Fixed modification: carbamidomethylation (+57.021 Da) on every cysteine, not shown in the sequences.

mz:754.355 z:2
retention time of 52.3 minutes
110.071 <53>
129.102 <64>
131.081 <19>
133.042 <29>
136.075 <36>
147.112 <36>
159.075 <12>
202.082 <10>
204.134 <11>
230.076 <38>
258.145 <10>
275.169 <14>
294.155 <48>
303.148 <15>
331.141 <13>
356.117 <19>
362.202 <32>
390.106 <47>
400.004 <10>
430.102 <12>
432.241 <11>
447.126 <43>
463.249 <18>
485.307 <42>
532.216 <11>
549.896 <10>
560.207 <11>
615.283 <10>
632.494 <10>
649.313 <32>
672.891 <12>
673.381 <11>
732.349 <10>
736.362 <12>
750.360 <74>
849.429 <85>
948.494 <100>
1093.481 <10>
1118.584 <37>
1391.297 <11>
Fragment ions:
y1 +K: 147.112
y2 +G: 204.134
y3 +A: 275.169
y4 +S: 362.202
y5 +T: 463.249
y7 +GE: 649.313
y8 +T: 750.360
y9 +V: 849.429
y10 +V: 948.494
b2 +ND: 230.076
b3 +C: 390.106
b4 +G: 447.126
b5 +I: 560.207
y1-H2O: 129.102
y3-NH3: 258.145
y8-H2O: 732.349
b4-NH3: 430.102
a2: 202.082
a5: 532.216
int TG-CO: 131.081
int TG: 159.075
int CGI: 331.141
imm(C(cam)): 133.042
Likeliest peptide: NDCGIVVTGETSAGK
Confidence: 0.99
Could also be: nothing close
PTMs: only the fixed ones
Molecular formula: C60H102N18O25S
Matched intensity: 67%
Bond coverage: 12 of 14
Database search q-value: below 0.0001
Organism: Mytilus edulis
Neutral mass: 1506.695 Da
Stretches of unproven order: N1-D2, G9-E10

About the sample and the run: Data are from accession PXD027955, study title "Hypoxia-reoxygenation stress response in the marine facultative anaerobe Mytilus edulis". Taxonomy: Mytilus edulis. Recorded for this sample: material: digestive gland mitochondria; extract: phosphoprotein enrichment; treatment: normoxic control. Proteolysis was carried out with trypsin. Instrument for these spectra: Q Exactive.